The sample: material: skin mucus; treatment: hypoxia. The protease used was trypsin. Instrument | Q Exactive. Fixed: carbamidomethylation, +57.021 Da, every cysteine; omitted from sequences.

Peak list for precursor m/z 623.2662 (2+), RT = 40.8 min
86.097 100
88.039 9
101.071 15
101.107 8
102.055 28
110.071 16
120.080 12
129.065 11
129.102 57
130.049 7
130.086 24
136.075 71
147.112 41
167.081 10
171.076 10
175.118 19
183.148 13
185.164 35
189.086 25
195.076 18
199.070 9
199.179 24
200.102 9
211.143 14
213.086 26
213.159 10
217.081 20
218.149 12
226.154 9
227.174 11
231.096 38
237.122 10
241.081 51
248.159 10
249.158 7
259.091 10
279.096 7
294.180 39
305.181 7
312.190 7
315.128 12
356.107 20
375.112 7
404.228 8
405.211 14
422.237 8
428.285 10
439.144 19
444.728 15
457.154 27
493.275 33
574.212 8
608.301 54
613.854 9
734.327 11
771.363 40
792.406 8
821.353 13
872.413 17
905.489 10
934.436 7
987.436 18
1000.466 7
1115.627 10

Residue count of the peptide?
10 residues in total.

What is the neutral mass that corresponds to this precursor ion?
Computed: 1244.518 Da. Method: (m/z − 1.00728) × 2.

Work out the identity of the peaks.
147.112 -> y1 +K, 294.180 -> y2 +F, 422.237 -> y3 +Q, 493.275 -> y4 +A, 608.301 -> y5 +D, 771.363 -> y6 +Y, 872.413 -> y7 +T, 987.436 -> y8 +D, 259.091 -> b2 +EE, 129.102 -> y1-H2O, 130.086 -> y1-NH3, 404.228 -> y3-H2O, 405.211 -> y3-NH3, 241.081 -> b2-H2O, 356.107 -> b3-H2O, 457.154 -> b4-H2O, 102.055 -> a1, 231.096 -> a2, 189.086 -> DT-CO internal, 199.070 -> DT-H2O internal, 200.102 -> AQ internal, 217.081 -> DT internal, 279.096 -> YD internal, 315.128 -> DAQ internal, 88.039 -> D immonium, 101.071 -> Q immonium, 101.107 -> K immonium, 120.080 -> F immonium, 136.075 -> Y immonium

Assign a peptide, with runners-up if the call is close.
EEDTYDAQFK, probability 99%

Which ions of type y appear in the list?
y1, y2, y3, y4, y5, y6, y7 and y8.

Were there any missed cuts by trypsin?
No missed sites.